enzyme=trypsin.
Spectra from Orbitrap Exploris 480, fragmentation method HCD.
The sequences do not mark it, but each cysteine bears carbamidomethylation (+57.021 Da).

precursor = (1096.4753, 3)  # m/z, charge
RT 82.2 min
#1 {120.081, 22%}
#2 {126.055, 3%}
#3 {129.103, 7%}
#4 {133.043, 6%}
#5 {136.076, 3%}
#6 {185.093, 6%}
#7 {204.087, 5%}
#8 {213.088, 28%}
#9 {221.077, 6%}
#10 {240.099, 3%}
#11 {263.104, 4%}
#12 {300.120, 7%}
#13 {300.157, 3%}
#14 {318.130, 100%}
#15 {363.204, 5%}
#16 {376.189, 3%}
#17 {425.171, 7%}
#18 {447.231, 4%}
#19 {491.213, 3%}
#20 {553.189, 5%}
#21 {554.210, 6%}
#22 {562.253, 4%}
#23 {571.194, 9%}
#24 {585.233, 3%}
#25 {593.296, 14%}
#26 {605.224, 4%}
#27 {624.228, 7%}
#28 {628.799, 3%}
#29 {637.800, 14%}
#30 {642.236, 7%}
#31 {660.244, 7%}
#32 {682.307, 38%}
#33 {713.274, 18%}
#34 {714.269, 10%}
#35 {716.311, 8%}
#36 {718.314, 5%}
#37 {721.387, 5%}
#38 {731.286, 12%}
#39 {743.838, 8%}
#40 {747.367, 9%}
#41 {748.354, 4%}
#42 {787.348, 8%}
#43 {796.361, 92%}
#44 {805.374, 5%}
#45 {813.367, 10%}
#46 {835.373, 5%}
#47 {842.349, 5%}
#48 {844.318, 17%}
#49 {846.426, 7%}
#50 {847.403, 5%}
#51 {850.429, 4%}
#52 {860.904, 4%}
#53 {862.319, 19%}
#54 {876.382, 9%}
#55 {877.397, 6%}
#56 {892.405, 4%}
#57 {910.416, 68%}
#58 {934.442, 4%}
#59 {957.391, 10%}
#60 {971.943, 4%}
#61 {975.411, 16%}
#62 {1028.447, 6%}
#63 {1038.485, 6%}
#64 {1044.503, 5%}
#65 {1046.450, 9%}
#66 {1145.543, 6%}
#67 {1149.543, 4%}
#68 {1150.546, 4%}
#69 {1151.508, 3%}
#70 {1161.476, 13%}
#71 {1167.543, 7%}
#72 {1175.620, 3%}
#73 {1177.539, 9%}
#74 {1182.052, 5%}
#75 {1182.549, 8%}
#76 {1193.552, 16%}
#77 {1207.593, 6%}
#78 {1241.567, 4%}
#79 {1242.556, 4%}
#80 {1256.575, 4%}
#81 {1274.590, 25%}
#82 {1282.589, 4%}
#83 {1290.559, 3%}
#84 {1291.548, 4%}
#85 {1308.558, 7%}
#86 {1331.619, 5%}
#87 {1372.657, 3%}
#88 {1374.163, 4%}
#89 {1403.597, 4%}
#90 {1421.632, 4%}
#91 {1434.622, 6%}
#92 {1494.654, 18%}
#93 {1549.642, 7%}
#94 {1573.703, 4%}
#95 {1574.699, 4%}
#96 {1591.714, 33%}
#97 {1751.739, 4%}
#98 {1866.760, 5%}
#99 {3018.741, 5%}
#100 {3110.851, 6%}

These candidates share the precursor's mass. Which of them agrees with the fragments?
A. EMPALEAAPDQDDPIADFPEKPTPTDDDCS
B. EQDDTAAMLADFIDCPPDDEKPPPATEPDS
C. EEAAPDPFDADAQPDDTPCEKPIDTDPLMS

B (EQDDTAAMLADFIDCPPDDEKPPPATEPDS). Ion types: b and y; matched: 2 for A, 21 for B and 2 for C.

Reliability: 90%
Ion assignments: 120.081 [imm F]; 133.043 [imm C(cam)]; 185.093 [internal PD-CO]; 213.088 [internal PD]; 221.077 [y2]; 240.099 [b2-H2O]; 263.104 [internal DF]; 300.120 [y3-H2O]; 300.157 [internal LAD]; 318.130 [y3]; 363.204 [internal PPPA]; 376.189 [internal DFI]; 491.213 [internal DFID]; 554.210 [internal PPDDE]; 571.194 [b5-H2O]; 593.296 [internal PPPATE]; 642.236 [b6-H2O]; 660.244 [b6]; 682.307 [internal PPDDEK]; 713.274 [b7-H2O]; 714.269 [b7-NH3]; 716.311 [y7]; 731.286 [b7]; 787.348 [y15-H2O++]; 796.361 [y15++]; 813.367 [y8]; 844.318 [b8-H2O]; 862.319 [b8]; 876.382 [y16++]; 892.405 [y9-H2O]; 910.416 [y9]; 957.391 [b9-H2O]; 975.411 [b9]; 1028.447 [b10-H2O]; 1046.450 [b10]; 1149.543 [y11-H2O]; 1150.546 [y11-NH3]; 1161.476 [b11]; 1167.543 [y11]; 1282.589 [y12]; 1308.558 [b12]; 1403.597 [b13-H2O]; 1421.632 [b13]; 1494.654 [y14]; 1573.703 [y15-H2O]; 1574.699 [y15-NH3]; 1591.714 [y15]; 1751.739 [y16]; 1866.760 [y17]